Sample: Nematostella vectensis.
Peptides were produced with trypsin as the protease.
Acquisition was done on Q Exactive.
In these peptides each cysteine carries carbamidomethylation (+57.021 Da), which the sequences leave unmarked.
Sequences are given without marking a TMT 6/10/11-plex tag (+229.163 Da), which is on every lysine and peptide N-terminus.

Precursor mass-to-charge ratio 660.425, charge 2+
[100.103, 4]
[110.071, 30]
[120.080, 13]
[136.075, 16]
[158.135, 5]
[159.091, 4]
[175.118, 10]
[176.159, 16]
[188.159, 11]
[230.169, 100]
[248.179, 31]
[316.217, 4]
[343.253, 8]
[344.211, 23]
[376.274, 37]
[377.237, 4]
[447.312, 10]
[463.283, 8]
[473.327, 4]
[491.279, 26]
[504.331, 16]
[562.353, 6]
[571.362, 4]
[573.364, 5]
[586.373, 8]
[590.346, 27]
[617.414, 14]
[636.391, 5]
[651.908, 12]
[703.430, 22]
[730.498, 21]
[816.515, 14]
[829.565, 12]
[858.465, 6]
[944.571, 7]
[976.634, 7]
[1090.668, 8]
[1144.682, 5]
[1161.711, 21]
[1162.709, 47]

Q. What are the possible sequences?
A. NFVLLQK [very high, 99%]

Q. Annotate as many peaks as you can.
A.
376.274	y1 +K
504.331	y2 +Q
617.414	y3 +L
730.498	y4 +L
829.565	y5 +V
976.634	y6 +F
344.211	b1 +N
491.279	b2 +F
590.346	b3 +V
703.430	b4 +L
816.515	b5 +L
944.571	b6 +Q
316.217	a1
463.283	a2
562.353	a3
651.908	parent-NH3++
120.080	immonium F
230.169	tag ion

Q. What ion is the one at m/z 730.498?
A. m/z 730.498 corresponds to y4, i.e. the last 4 residues (LLQK), charge 1+.